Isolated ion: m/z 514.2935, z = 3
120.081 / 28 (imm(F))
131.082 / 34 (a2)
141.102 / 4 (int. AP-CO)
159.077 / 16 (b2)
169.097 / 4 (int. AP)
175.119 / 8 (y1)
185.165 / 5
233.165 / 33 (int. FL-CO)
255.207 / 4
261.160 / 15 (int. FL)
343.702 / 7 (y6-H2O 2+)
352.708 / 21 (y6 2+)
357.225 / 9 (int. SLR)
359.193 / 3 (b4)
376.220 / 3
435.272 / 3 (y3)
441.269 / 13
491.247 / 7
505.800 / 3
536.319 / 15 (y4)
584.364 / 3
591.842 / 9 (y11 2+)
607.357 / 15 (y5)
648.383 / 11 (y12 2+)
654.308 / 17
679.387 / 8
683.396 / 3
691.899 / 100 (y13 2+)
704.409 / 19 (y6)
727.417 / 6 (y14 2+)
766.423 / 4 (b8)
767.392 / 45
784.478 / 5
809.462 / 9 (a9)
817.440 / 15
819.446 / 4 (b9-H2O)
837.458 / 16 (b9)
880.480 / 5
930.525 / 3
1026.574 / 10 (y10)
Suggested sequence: SASLRPPGAPATFLR
Certainty: confident
Also possible: none in contention
Modifications: none
Theoretical neutral mass: 1539.8522 Da
Matched intensity: 74%
Cleavages seen: 11 of 14
From protein: Myocyte-specific enhancer factor 2B (MEF2B, Q02080)
Residues: 284-298
Taxon: Homo sapiens
Precursor neutral mass: 1539.859 Da

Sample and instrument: The origin of the sample is Homo sapiens. Fragmentation technique: HCD.